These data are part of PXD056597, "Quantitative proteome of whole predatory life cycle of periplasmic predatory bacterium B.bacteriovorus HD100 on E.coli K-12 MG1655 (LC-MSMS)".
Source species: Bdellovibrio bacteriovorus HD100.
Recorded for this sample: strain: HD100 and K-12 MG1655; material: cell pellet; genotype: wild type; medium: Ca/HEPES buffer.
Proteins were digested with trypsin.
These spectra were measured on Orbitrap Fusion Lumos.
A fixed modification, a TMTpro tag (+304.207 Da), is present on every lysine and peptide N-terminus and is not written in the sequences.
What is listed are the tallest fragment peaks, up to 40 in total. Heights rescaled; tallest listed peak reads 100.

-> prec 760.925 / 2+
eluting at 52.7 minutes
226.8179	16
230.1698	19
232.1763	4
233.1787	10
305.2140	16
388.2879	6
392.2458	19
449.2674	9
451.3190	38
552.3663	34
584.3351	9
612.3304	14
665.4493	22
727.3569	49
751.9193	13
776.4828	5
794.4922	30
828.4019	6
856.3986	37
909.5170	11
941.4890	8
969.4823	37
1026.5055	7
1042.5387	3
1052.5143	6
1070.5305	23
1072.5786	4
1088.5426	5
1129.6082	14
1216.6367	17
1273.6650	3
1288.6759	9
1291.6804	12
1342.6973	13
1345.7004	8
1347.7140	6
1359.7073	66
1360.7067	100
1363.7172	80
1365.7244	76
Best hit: SGYDELTK, 99%
Modifications: only the fixed ones
Calculated mass: 1519.8379 Da
Matched intensity: 47%
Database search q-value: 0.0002
Protein: cytochrome-c oxidase (fixN, Q6MK05)
Residues: 480-487
Protein's organism: Bdellovibrio bacteriovorus
Observed mass: 1519.835 Da
Peak assignments: 305.2140 (whole tag), 392.2458 (b1), 449.2674 (b2), 451.3190 (y1), 552.3663 (y2), 584.3351 (a3), 612.3304 (b3), 665.4493 (y3), 727.3569 (b4), 751.9193 (precursor-H2O^2), 776.4828 (y4-H2O), 794.4922 (y4), 828.4019 (a5), 856.3986 (b5), 909.5170 (y5), 941.4890 (a6), 969.4823 (b6), 1042.5387 (a7), 1052.5143 (b7-H2O), 1070.5305 (b7), 1072.5786 (y6), 1129.6082 (y7)